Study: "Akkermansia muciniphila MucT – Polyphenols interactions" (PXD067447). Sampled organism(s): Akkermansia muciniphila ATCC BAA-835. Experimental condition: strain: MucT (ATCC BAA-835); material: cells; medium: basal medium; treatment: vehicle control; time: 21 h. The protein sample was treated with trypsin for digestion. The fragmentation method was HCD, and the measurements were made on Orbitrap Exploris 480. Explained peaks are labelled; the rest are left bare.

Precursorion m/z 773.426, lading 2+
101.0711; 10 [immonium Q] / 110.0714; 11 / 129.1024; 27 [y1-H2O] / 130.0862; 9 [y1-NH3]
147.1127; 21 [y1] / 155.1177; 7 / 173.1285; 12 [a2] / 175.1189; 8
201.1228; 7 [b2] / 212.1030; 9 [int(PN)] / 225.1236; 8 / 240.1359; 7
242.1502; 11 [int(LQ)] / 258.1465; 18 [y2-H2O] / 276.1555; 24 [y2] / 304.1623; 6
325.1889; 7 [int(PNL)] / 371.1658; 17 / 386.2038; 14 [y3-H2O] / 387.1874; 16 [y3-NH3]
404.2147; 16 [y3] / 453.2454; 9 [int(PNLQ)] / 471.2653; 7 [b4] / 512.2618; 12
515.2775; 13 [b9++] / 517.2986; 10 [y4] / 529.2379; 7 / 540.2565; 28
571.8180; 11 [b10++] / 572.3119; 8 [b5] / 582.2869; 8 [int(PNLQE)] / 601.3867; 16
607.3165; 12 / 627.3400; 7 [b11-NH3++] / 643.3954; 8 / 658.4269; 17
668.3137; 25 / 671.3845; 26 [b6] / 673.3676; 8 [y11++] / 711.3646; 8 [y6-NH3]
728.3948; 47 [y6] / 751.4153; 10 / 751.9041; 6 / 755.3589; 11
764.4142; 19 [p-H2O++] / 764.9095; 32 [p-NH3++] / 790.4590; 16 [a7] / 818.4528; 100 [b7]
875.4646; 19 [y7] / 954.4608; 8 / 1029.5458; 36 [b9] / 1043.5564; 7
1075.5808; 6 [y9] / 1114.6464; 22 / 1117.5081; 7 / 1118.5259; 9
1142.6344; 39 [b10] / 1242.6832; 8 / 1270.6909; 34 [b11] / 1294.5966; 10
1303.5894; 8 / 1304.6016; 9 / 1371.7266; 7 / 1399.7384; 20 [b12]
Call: TVNRTVFPNLQEK (very high, 99%)
Modified residues: none
Chemical formula: C68H112N20O21
Monoisotopic mass: 1544.8311 Da
Share of listed intensity explained: 69%
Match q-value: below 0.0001
Neutral mass: 1544.837 Da